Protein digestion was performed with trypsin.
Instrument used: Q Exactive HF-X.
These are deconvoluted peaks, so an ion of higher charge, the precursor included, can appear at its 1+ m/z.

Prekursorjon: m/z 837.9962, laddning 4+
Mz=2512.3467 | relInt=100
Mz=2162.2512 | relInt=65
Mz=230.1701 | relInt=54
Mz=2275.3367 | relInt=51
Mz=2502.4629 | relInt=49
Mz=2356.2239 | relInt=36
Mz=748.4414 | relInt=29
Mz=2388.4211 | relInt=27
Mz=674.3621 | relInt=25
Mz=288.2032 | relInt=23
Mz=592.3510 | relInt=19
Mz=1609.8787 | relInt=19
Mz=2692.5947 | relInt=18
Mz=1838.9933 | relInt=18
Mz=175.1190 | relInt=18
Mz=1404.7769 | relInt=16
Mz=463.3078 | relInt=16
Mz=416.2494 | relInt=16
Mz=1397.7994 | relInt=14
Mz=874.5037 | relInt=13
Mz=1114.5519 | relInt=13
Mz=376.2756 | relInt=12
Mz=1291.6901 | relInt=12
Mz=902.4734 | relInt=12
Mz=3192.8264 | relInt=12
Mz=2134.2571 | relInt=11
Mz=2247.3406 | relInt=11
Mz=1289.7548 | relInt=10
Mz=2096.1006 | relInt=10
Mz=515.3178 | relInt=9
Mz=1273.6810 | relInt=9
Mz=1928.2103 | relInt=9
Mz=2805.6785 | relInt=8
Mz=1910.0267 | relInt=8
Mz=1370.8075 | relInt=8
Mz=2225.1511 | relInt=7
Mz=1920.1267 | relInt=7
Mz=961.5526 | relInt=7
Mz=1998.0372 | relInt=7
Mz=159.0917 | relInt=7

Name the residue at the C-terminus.
Lysine, i.e. K.

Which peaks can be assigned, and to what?
y1 376.2756, y2 463.3078, y3 592.3510, y5 748.4414, y7 961.5526, b7 1289.7548, b10 1920.1267, b12 2162.2512, b13 2275.3367, b14 2388.4211, b15 2502.4629, b18-NH3²⁺ 1370.8075, a12 2134.2571, a13 2247.3406, whole tag 230.1701

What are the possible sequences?
[+229.1629]-LTPEK[+229.1629]FDK[+229.1629]LC[+57.0215]LELLNVGVESK[+229.1629] [99%]

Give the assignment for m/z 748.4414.
m/z 748.4414: y5, the last 5 residues (GVESK), charge 1+.

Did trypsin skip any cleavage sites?
Yes, 2; the enzyme did not cut after K5 and K8.